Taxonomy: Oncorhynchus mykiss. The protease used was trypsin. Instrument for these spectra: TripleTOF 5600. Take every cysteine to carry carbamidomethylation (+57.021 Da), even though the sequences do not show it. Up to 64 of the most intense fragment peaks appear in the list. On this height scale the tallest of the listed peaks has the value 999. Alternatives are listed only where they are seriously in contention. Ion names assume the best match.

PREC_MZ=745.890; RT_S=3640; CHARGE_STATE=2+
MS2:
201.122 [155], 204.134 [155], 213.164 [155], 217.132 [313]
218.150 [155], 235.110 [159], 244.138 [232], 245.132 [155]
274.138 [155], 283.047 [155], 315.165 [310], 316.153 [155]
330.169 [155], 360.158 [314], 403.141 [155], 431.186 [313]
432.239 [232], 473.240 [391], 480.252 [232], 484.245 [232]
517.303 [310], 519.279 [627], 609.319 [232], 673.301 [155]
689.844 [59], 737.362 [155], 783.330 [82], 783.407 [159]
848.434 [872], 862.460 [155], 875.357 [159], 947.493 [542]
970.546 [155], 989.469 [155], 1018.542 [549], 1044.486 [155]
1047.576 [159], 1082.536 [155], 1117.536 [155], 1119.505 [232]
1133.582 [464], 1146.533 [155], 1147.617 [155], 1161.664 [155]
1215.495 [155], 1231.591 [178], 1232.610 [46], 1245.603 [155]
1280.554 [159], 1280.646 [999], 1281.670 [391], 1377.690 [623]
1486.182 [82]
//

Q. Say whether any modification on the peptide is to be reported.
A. Nope.

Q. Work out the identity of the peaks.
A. [(204.134, "y2"), (432.239, "y4"), (519.279, "y5"), (848.434, "y8"), (947.493, "y9"), (1018.542, "y10"), (1133.582, "y11"), (1280.646, "y12"), (1377.690, "y13"), (473.240, "b4"), (315.165, "y3-H2O"), (316.153, "y3-NH3"), (737.362, "p-NH3(2+)"), (201.122, "internal-IS"), (330.169, "internal-DTI"), (360.158, "internal-PFD")]

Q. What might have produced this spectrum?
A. IPFDAVDTISVEGK, probability 0.99

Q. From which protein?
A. Galectin (LOC110504055, A0A8C7U4V3), residues 204 to 217 (shared; other genes: 1).

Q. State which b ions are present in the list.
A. b4.